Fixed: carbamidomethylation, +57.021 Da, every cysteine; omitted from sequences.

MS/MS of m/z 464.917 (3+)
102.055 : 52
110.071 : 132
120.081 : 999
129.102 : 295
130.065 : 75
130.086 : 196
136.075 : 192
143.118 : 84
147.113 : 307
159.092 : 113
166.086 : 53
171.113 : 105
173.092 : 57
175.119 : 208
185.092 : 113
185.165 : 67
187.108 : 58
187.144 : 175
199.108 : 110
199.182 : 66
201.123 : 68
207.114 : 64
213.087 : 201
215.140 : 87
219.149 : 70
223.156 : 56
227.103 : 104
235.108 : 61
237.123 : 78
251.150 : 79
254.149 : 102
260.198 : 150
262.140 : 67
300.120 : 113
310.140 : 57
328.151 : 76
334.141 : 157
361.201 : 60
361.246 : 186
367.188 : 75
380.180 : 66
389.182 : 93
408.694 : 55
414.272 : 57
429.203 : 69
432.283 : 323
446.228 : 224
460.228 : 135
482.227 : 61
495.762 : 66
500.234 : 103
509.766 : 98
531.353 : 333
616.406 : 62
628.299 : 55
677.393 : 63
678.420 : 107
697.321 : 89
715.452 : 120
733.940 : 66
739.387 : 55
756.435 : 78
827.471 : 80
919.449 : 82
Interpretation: TPETAAGSFVATLK (0.99)
PTMs: none | Monoisotopic mass: 1391.7296 Da | Explained intensity: 54% | Bond coverage: 11 of 13 | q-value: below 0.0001 | Observed mass: 1391.729 Da | Stretches of unproven order: T1-P2, A6-G7
Fragment annotation: 102.055 [immonium E] | 120.081 [immonium F] | 129.102 [y1-H2O] | 130.086 [y1-NH3] | 147.113 [y1] | 171.113 [a2] | 173.092 [internal TA] | 187.144 [internal TL-CO] | 199.108 [b2] | 207.114 [internal SF-CO] | 215.140 [internal TL] | 227.103 [internal PE] | 235.108 [internal SF] | 260.198 [y2] | 310.140 [b3-H2O] | 328.151 [b3] | 361.246 [y3] | 414.272 [y4-H2O] | 429.203 [b4] | 432.283 [y4] | 482.227 [b5-H2O] | 500.234 [b5] | 531.353 [y5] | 628.299 [b7] | 678.420 [y6] | 697.321 [b8-H2O]

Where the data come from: Sample organism: Toxoplasma gondii ME49. Proteolytic enzyme: trypsin. MS/MS acquired on Orbitrap Eclipse.